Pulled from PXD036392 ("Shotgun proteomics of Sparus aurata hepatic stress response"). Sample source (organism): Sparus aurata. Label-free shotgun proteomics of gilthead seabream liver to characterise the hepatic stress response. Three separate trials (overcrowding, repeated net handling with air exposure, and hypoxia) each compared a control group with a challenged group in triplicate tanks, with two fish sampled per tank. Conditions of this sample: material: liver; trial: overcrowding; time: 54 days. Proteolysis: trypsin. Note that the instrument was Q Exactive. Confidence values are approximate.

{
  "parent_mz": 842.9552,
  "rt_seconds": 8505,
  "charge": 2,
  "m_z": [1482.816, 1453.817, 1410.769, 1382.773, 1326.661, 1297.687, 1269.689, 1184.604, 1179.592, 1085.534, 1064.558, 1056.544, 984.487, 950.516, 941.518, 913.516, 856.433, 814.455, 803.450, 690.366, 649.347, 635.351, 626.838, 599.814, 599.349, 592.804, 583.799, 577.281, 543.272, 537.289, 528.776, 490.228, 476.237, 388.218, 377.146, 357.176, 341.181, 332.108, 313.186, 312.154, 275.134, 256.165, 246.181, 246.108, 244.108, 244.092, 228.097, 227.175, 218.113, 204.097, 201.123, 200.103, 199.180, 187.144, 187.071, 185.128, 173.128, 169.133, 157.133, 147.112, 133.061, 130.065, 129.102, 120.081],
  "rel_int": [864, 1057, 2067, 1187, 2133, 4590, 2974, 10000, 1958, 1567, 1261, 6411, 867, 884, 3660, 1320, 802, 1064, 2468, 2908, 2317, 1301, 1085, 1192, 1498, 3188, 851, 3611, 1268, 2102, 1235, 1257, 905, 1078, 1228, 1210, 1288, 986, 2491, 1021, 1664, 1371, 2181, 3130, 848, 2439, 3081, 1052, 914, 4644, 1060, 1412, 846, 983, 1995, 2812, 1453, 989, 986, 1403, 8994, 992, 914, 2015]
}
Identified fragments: 133.06 -> y1 +N, 204.10 -> y2 +A, 275.13 -> y3 +A, 388.22 -> y4 +L, 201.12 -> b2 +VT, 599.35 -> b5 +ELR, 941.52 -> b8 +GWV, 1056.54 -> b9 +D, 528.78 -> b9^2+, 1184.60 -> b10 +Q, 592.80 -> b10^2+, 1297.69 -> b11 +I, 649.35 -> b11^2+, 1410.77 -> b12 +L, 187.07 -> y2-NH3, 312.15 -> b3-H2O, 583.80 -> b10-H2O^2+, 173.13 -> a2, 1269.69 -> a11, 1382.77 -> a12, 157.13 -> int LA-CO, 185.13 -> int LA, 199.18 -> int IL-CO, 227.18 -> int IL, 244.09 -> int DQ, 244.11 -> int GW, 256.17 -> int LAA, 357.18 -> int DQI
Candidates, best first:
1. VTELRGWVDQILAAN [99%]
PTMs: none | Precursor mass error: +0.8 ppm | Intensity explained: 57% | Bond coverage: 9 of 14 | Measured neutral mass: 1683.896 Da
Probably co-isolated: SGTIFDNFLITDDVK [z=2] - 147.11 -> y1, 246.11 -> b3, 246.18 -> y2, 476.24 -> y4, 577.28 -> y5, 690.37 -> y6, 803.45 -> y7, 950.52 -> y8, 1064.56 -> y9, 1179.59 -> y10, 1326.66 -> y11